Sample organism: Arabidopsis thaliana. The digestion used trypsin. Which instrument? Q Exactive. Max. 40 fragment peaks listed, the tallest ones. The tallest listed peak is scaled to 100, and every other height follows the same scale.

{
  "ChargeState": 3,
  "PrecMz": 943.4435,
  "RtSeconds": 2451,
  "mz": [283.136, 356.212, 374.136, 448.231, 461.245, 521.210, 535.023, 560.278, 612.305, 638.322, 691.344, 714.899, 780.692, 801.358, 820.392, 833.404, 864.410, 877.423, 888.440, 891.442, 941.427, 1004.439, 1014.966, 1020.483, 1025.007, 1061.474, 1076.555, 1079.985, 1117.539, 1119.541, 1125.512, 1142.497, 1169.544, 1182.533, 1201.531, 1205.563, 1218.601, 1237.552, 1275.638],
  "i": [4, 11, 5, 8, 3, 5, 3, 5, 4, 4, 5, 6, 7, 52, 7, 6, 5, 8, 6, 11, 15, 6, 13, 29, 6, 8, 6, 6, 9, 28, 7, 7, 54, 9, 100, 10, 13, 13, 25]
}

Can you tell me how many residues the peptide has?
25 residues in total.

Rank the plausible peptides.
LLEAPM[+15.9949]EFESGGEFGVVEAEKDWSR - high

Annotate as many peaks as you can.
448.231 -> y3, 691.344 -> y5, 820.392 -> y6, 891.442 -> y7, 1020.483 -> y8, 1119.541 -> y9, 560.278 -> y9^2+, 1218.601 -> y10, 1275.638 -> y11, 638.322 -> y11^2+, 833.404 -> y15^2+, 941.427 -> y17^2+, 1014.966 -> y18^2+, 1201.531 -> y21^2+, 356.212 -> b3, 1182.533 -> b22-NH3^2+, 374.136 -> int(PM[+15.9949]E)

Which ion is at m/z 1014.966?
The identity of the m/z 1014.966 peak is y18^2+: the last 18 residues (FESGGEFGVVEAEKDWSR), charge 2+.

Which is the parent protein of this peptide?
Rubisco accumulation factor 1.1, chloroplastic (RAF1.1, Q9LKR8), residues 304 to 328; the same sequence is also encoded elsewhere (other genes: 3).

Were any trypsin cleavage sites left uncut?
It contains 1, located after K21.